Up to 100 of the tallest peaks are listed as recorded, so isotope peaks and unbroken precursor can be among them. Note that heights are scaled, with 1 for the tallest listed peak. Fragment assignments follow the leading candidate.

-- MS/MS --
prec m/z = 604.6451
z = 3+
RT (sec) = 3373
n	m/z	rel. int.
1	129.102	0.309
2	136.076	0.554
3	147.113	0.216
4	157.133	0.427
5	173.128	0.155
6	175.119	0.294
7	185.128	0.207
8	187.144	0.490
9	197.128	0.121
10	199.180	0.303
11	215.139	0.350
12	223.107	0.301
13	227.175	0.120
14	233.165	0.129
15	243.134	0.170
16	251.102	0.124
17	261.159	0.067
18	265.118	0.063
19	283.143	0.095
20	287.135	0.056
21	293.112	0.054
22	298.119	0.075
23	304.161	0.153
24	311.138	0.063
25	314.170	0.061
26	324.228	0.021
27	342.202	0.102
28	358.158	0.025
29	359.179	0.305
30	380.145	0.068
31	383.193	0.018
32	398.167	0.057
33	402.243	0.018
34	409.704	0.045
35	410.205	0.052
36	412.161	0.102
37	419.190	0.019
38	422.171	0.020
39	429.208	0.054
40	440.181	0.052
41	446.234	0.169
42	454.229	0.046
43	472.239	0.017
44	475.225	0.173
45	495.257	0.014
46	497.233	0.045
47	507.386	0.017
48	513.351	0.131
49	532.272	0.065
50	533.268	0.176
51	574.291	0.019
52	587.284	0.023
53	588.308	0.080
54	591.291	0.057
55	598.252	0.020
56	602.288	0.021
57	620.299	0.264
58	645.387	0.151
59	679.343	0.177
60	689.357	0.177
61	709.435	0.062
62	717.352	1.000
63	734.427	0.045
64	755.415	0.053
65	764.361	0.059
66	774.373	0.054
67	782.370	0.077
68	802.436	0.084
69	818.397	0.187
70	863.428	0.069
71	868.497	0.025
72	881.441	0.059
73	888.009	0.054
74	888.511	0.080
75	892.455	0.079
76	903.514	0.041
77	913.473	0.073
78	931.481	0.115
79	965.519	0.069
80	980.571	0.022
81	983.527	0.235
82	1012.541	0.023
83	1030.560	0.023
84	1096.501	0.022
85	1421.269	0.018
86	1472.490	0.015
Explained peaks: 175.119: y1 | 446.234: y4 | 533.268: y5 | 620.299: y6 | 717.352: y7 | 359.179: y7²⁺ | 818.397: y8 | 409.704: y8²⁺ | 931.481: y9 | 1030.560: y10 | 185.128: b2 | 472.239: b5 | 782.370: b7 | 881.441: b8 | 429.208: y4-NH3 | 602.288: y6-H2O | 913.473: y9-H2O | 1012.541: y10-H2O | 454.229: b5-H2O | 764.361: b7-H2O | 863.428: b8-H2O | 157.133: a2 | 187.144: internal LT-CO | 197.128: internal LT-H2O | 215.139: internal LT | 265.118: internal EY-CO | 283.143: internal YF-CO | 293.112: internal EY | 311.138: internal YF | 410.205: internal YFV | 422.171: internal EYF-H2O | 440.181: internal EYF | 136.076: imm. Y
Call: ALGTEYFVLTPSSPSSR - almost certain, 99%
Modified residues: none
Calculated mass: 1810.9101 Da
Matched intensity: 54%
Bonds covered: 10 of 16
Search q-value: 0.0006
Protein's organism: Bos taurus
Residues whose order the peaks leave open: A1-L2, G3-E5, Y6-F7, P14-S16

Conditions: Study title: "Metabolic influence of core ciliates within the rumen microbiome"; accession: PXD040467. Sample species: Bos taurus. Experimental condition: material: rumen fluid; extract: SDS lysate, in-gel tryptic digest. The peptides result from digestion with trypsin. Spectrometer: Q Exactive HF.